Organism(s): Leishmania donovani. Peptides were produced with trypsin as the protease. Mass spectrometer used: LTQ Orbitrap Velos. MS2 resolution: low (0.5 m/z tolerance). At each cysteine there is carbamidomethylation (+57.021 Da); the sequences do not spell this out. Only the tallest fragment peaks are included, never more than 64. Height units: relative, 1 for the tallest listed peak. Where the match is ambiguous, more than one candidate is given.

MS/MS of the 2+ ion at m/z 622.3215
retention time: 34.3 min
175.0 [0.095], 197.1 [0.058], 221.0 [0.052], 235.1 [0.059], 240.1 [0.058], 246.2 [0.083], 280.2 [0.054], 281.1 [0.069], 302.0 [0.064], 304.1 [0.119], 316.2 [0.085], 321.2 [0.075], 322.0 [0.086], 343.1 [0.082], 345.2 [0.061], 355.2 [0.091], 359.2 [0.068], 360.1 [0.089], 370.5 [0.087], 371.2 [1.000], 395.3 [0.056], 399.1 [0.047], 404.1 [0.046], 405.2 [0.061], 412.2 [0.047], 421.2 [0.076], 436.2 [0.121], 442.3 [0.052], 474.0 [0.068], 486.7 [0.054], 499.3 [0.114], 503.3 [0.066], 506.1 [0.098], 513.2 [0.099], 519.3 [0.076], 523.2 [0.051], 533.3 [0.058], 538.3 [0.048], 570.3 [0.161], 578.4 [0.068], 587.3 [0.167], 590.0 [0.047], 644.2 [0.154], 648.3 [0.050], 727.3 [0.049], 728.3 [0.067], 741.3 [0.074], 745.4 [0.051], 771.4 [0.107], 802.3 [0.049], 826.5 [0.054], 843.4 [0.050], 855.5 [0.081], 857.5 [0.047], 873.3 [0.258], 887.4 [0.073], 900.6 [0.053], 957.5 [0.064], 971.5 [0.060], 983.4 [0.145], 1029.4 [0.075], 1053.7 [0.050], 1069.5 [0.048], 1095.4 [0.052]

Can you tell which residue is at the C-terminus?
That is arginine (R).

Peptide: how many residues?
It contains 11 residues.

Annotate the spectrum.
- y1, 175.0
- b2-H2O, 197.1
- a3, 316.2
- y3, 371.2
- y4, 499.3
- y5, 570.3
- b5, 587.3
- b7-H2O, 727.3
- b7-NH3, 728.3
- b7, 745.4
- y7, 771.4
- b8, 873.3
- y9, 1029.4
- b10, 1069.5

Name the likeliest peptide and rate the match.
- LTEENSAQPVR - confident

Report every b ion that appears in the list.
b5, b7, b8 and b10.

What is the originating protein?
Calcium-transporting ATPase (LdCL_070012100, A0A3S7WPW0), residues 208 to 218; number of other genes with the same peptide: 6.